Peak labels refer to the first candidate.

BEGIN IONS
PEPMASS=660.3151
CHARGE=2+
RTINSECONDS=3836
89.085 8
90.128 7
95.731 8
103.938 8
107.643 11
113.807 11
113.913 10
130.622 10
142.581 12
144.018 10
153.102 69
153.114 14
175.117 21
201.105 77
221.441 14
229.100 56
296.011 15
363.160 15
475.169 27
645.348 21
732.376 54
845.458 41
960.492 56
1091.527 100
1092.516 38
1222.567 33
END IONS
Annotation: y_1 = 175.117 | a_2 = 201.105 | b_2 = 229.100 | b_4 = 475.169 | y_5 = 645.348 | y_6 = 732.376 | y_7 = 845.458 | y_8 = 960.492 | y_9 = 1091.527 | y_10 = 1222.567
Top hit: PMMDLSGWNLR
Chance of being right: 99%
Mods: none; Calculated mass: 1318.6162 Da; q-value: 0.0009; Neutral mass: 1318.616 Da; Order not fixed by the main ion series: G7-L10

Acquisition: Organism of origin: Arabidopsis thaliana. Conditions of this sample: material: seedlings; time: 1 week old; genotype: wild type; treatment: GFP-Trap pull-down; extract: GFP-Trap immunoprecipitate, on-bead digest. Protease for the digest: trypsin. For these measurements the instrument was Orbitrap Eclipse and fragmentation was done by HCD.